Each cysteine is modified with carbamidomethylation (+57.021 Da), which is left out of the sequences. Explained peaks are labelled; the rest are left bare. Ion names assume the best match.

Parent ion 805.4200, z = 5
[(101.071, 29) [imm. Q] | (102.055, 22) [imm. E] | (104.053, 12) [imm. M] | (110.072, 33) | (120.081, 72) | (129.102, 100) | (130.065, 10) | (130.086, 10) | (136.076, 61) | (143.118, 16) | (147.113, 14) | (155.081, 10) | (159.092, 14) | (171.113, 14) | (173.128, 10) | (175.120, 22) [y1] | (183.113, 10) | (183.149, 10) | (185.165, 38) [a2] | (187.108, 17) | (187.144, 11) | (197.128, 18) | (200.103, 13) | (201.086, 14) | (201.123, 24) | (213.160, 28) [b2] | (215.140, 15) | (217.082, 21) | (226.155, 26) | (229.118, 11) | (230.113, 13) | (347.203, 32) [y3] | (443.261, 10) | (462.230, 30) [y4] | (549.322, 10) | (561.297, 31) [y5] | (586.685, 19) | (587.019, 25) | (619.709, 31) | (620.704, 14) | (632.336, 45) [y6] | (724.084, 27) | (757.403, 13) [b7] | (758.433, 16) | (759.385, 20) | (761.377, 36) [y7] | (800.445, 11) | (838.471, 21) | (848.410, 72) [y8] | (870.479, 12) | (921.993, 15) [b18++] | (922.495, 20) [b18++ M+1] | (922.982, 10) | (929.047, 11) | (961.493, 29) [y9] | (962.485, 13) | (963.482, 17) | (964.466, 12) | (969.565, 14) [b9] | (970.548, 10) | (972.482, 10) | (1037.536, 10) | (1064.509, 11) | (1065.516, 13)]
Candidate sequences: {"VLADTKELVSSKVSGAQEMVSSAKDTVATQLSEAVDATR picked at isotope +1": "strong"}
Modifications: none | Elemental formula: C168H289N47O64S | Explained intensity: 35% | Bond coverage: 12 of 38

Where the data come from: The sample comes from Homo sapiens. Experimental condition: material: peripheral blood mononuclear cells; treatment: untreated control; extract: cytoplasmic proteins; method: LC-MS/MS, Q Exactive. Digest: trypsin. Fragmentation used: HCD.